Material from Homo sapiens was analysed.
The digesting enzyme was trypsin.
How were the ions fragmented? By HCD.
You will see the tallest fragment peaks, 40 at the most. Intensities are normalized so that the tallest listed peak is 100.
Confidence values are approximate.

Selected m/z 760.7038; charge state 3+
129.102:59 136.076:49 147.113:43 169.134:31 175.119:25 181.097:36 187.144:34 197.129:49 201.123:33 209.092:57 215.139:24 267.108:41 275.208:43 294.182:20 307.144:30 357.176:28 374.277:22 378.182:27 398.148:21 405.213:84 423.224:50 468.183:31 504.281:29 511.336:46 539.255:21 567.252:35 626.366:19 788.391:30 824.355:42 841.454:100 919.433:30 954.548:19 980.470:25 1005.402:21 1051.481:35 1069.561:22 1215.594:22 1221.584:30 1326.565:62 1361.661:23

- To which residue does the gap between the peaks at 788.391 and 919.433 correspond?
  The difference is 131.042, which corresponds to methionine (M), residue mass 131.040.

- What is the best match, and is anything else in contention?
  (pyro)-QPLTVEHMYEDISQDHVKK
How sure: 99%
Competing matches: nothing close

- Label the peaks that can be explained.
  129.102: y1-H2O, 136.076: imm Y, 147.113: y1, 181.097: a2, 187.144: internal LT-CO, 197.129: internal LT-H2O, 201.123: internal TV, 209.092: b2, 215.139: internal LT, 267.108: internal EH, 275.208: y2, 294.182: a3, 374.277: y3, 398.148: internal EHM, 405.213: b4-H2O, 423.224: b4, 468.183: internal SQDH, 504.281: b5-H2O, 511.336: y4, 626.366: y5, 788.391: b7, 841.454: y7, 919.433: b8, 954.548: y8, 1069.561: y9, 1326.565: b11, 1361.661: y11

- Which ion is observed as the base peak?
  The identity of the m/z 841.454 peak is y7: the last 7 residues (SQDHVKK), charge 1+.

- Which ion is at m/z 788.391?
  m/z 788.391: b7, the first 7 residues (QPLTVEH), charge 1+.